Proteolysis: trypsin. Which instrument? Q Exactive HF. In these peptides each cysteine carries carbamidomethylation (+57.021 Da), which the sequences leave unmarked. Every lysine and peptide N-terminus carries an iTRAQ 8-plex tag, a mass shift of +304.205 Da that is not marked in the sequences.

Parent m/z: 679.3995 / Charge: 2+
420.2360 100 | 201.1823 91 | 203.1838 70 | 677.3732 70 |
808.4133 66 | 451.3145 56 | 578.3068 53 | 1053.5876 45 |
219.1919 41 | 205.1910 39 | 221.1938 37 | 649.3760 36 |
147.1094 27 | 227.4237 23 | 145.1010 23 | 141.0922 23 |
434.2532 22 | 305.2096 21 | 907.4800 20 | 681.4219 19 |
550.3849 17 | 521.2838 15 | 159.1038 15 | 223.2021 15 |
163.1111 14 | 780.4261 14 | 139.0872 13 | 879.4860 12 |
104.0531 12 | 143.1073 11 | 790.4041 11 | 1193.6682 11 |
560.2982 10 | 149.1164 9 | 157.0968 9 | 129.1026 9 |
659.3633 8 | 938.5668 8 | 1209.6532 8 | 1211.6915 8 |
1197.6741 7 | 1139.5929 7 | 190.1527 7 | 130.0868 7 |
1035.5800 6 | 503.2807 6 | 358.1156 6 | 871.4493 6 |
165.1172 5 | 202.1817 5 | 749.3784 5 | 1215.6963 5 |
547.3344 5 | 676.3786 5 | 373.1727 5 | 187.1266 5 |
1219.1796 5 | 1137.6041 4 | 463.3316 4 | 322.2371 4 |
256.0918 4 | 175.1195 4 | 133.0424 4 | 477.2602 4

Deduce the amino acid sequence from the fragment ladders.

With m/z 679.3995 and charge 2+, the precursor has a neutral mass of 1356.784 Da.

The y ladder begins at 19.018 (water plus a proton) and is read from the C-terminus:
y1 451.3145: +432.2967 = K(+304.21)
y2 550.3849: +99.0704 = V
y3 681.4219: +131.0370 = M
y 938.5668: +257.1449 = possibly R + T (order not shown)
From the final y ion to the whole peptide (MH+): 419.22 = D with the terminal +304.21

The b-ion series, read from the N-terminus, with a start of 1.007 (one proton):
b1 420.2360: +419.2287 = D with the terminal +304.21
b2 521.2838: +101.0478 = T
b3 578.3068: +57.0230 = G
b4 677.3732: +99.0664 = V
b5 808.4133: +131.0401 = M
b6 907.4800: +99.0667 = V
The last b ion falls 432.30 short of MH+ minus water, which corresponds to K(+304.21)

Sequence matched: DTGVMVK (theoretical mass 1356.790 Da).

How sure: 0.99
Fragment assignments: 451.3145 -> y1, 550.3849 -> y2, 681.4219 -> y3, 938.5668 -> y6, 420.2360 -> b1, 521.2838 -> b2, 578.3068 -> b3, 677.3732 -> b4, 808.4133 -> b5, 907.4800 -> b6, 560.2982 -> b3-H2O, 659.3633 -> b4-H2O, 790.4041 -> b5-H2O, 649.3760 -> a4, 879.4860 -> a6, 104.0531 -> imm M, 305.2096 -> intact tag